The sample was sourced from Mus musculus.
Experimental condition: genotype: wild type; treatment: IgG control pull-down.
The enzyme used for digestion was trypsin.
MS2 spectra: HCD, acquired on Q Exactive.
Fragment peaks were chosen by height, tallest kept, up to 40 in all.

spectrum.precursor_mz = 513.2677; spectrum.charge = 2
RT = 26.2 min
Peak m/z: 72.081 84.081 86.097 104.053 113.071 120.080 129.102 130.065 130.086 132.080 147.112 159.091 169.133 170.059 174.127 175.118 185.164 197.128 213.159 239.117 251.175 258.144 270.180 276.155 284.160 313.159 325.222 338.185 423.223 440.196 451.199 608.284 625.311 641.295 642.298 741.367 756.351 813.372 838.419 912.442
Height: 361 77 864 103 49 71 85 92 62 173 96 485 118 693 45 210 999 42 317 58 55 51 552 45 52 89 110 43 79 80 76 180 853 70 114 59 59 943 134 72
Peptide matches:
* IVGYW(+31.99)VEK [85%]
* something unlisted [15%]
Mods: dioxidation on W5; Calculated mass: 1024.5229 Da; Matched intensity: 58%; Cleavages seen: 5 of 7; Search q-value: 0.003
Interpreted peaks:
a2: 185.164
y6: 813.372
imm. L/I: 86.097
b3: 270.180
imm. W: 159.091
imm. V: 72.081
b2: 213.159
y1: 147.112
y1-H2O: 129.102
imm. K-NH3: 84.081
y7: 912.442
y1-NH3: 130.086
y5: 756.351
y2-H2O: 258.144
y2: 276.155